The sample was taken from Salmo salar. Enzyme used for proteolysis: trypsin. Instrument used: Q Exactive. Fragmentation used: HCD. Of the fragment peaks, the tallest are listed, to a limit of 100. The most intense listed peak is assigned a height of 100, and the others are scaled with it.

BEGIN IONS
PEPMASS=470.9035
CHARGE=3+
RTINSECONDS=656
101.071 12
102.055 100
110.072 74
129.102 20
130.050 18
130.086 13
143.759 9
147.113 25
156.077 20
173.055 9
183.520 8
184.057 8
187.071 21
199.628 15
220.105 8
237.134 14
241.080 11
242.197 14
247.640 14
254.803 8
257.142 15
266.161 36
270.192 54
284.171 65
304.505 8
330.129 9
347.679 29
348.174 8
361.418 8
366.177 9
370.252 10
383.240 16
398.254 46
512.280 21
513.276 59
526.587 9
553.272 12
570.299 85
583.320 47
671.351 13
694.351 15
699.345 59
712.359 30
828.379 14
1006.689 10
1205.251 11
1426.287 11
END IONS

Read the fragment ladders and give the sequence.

Precursor: m/z 470.9035; charge: 3+; neutral mass: 1409.689 Da.

y series, read from the C-terminus, beginning at water plus a proton (19.018):
y1 147.113: +128.095 = K
y2 284.171: +137.058 = H
y3 383.240: +99.069 = V
y4 512.280: +129.040 = E
y5 583.320: +71.040 = A
y6 712.359: +129.039 = E
Step from the last y ion to MH+: 698.34 = a gap, left open

From the N-terminus, the b series, with one proton (1.007) as its origin:
b2 270.192: +269.185 = a gap that could be L/I + R
b3 398.254: +128.062 = Q
b4 513.276: +115.022 = D
b5 570.299: +57.023 = G
b6 699.345: +129.046 = E
b7 828.379: +129.034 = E

From these steps alone: <gap 269.185>QDGEEAEVHK.

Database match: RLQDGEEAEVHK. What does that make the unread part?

RL accounts for the 269.185 gap (calc. 269.185).
Its calculated mass is 1409.690 Da, and the precursor gives 1409.689.

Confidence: almost certain
Fragment assignments: 101.071 -> Q immonium, 102.055 -> E immonium, 110.072 -> H immonium, 129.102 -> y1-H2O, 130.086 -> y1-NH3, 147.113 -> y1, 173.055 -> int(DG), 187.071 -> int(GE), 199.628 -> b3++, 237.134 -> int(VH), 242.197 -> a2, 247.640 -> y4-H2O++, 257.142 -> b4++, 266.161 -> y2-H2O, 270.192 -> b2, 284.171 -> y2, 330.129 -> int(EEA), 347.679 -> y6-H2O++, 348.174 -> y6-NH3++, 366.177 -> int(EVH), 370.252 -> a3, 383.240 -> y3, 398.254 -> b3, 512.280 -> y4, 513.276 -> b4, 553.272 -> b5-NH3, 570.299 -> b5, 583.320 -> y5, 671.351 -> a6, 694.351 -> y6-H2O, 699.345 -> b6, 712.359 -> y6, 828.379 -> b7